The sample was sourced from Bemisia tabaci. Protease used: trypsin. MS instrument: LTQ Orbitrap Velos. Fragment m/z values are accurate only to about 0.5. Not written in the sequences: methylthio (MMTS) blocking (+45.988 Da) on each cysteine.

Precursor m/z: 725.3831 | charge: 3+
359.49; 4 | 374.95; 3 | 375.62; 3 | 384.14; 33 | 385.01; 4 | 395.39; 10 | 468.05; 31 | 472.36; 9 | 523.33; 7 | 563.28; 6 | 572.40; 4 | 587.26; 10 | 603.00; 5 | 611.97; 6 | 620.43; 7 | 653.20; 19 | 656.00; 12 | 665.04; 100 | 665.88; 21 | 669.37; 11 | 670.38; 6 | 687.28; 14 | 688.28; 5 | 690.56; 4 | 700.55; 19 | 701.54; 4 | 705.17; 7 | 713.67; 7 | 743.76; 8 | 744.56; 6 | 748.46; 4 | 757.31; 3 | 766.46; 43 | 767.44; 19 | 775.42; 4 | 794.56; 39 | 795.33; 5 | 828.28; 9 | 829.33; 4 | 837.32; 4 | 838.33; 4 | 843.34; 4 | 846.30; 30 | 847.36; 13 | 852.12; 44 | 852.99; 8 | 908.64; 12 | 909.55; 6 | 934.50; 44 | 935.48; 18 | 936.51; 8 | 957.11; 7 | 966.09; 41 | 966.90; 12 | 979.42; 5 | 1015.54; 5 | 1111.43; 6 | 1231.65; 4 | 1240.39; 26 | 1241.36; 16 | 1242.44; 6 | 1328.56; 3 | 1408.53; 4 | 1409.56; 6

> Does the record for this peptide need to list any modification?
No modifications to list.

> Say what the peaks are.
572.40  y5
669.37  y6
766.46  y7
384.14  y7(2+)
837.32  y8
934.50  y9
468.05  y9(2+)
1231.65  y12
1328.56  y13
665.04  y13(2+)
700.55  y14(2+)
794.56  y16(2+)
852.12  y17(2+)
908.64  y18(2+)
966.09  y19(2+)
687.28  y20(3+)
587.26  b5
688.28  b6
775.42  b7
846.30  b8
472.36  b9(2+)
1111.43  b11
1240.39  b12
1408.53  b14
748.46  y7-H2O
523.33  y10-H2O(2+)
656.00  y13-H2O(2+)
757.31  b7-H2O
828.28  b8-H2O
670.38  y6 isotope
767.44  y7 isotope
847.36  b8 isotope
935.48  y9 isotope
1241.36  b12 isotope

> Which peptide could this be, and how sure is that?
DKDIDTSAPPAEPAPPKPTVK
Certainty: almost certain

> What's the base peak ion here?
m/z 665.04, ion y13(2+), the last 13 residues (PPAEPAPPKPTVK), charge 2+.

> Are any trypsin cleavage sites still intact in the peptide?
n = 1; after K2.

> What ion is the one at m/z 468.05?
The ion observed at m/z 468.05 is y9(2+). It represents the last 9 residues (PAPPKPTVK), charge 2+.

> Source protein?
Thioredoxin-like fold domain-containing protein (BEMITA_LOCUS5156, A0A9P0A7T7), residues 32 to 52.